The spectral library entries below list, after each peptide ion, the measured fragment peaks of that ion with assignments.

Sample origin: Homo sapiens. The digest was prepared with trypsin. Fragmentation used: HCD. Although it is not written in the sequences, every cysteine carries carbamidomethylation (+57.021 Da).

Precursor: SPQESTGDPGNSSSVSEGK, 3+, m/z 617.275
101.071 26 immonium Q
120.081 16
129.103 15 y1-H2O
155.081 17 internal PG
157.097 17 a2
183.076 14
185.092 13 b2
200.103 25
204.134 20 y2
258.108 25 internal QE
269.124 39 internal PGN
355.161 11 internal PQE
420.209 22 y4
424.233 16
430.242 12
442.194 32 b4
516.236 25 y11-NH3++
518.250 19
524.749 23 y11++
526.764 19
529.226 16 b5
606.310 26 y6
610.337 15
662.313 13
691.354 17
693.343 32 y7
697.371 19
704.289 18
775.394 12
780.373 32 y8
784.420 20
788.835 16
800.322 11
802.320 100 b8
864.320 27
894.416 13 y9
904.434 13
956.393 20 b10
1032.496 22
1038.517 14
Est. probability: 99%

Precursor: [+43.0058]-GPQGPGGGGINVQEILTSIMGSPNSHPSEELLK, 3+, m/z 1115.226
283.140 43 internal PQG
326.145 32 b3
340.161 21 internal QGPG
366.141 9 b4-NH3
383.167 44 b4
494.238 9 internal PQGPGG
625.822 17 y11++
652.834 10
669.337 8 y12++
681.342 8
697.846 10 y13++
709.377 9
763.369 10 y14++
815.451 37 y7
913.953 8 y17++
987.845 36
1006.850 40 y30+++
1076.211 17
1081.882 100 y32+++
1095.216 14
1096.205 8
1100.889 60
1109.557 9 p-NH3+++
1155.590 11 y21++
1248.591 8
1250.637 44 y11
1262.152 22 y23++
1337.666 12 y12
1347.197 12 y25++
1375.709 21 y26++
1394.693 40 y13
1404.217 16 y27++
1432.725 9 y28++
1472.738 8 y29-NH3++
1481.255 74 y29++
1509.765 46 y30++
1525.730 34 y14
1638.828 9 y15
1725.857 11 y16
1826.898 12 y17
Est. probability: 99%

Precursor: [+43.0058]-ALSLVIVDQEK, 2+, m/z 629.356
87.045 17
89.060 95
95.050 7
111.045 6
113.060 7
115.050 9 b1
120.081 13
133.086 100
147.113 7 y1
155.070 10
173.129 8 internal LS-CO
175.096 6
177.112 36
195.123 13
199.096 11
201.124 11 internal LS
228.134 23 b2
239.148 10
243.121 11
283.176 10
287.148 7
297.156 52 b3-H2O
315.167 16 b3
327.201 7
331.175 8
371.228 9
410.239 34 b4-H2O
428.251 13 b4
504.277 12
519.242 20 y4
527.320 12 b5
617.361 14
618.300 18
731.394 44 y6
817.473 6
830.462 48 y7
943.546 12 y8
944.537 7
953.404 7
1030.580 19 y9
Est. probability: 99%

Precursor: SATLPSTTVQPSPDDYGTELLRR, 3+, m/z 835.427
110.072 6
131.081 7 a2
136.076 9 immonium Y
159.076 11 b2
159.092 7
175.119 5 y1
187.144 6
231.097 10 internal TE
242.113 41 b3-H2O
260.124 39 b3
261.090 6
270.145 26
327.202 9
355.197 18 b4-H2O
366.130 8
374.173 5
380.139 18
538.222 11
566.218 37
614.315 7 internal PSTTVQ
663.271 5
711.359 16 y12++
759.881 21 y13++
760.383 26 y13++ isotope
815.396 10 y14-NH3++
823.905 6 y14++
873.444 9 y15++
923.965 7 y16++
952.617 13
955.458 6
956.620 13
959.453 7
974.492 6 y17++
1007.565 9 y8
1018.008 8 y18++
1018.510 12 y18++ isotope
1057.535 6 y19-H2O++
1058.032 9 y19-H2O++ isotope
1066.536 100 y19++
1123.585 7
Est. probability: 99%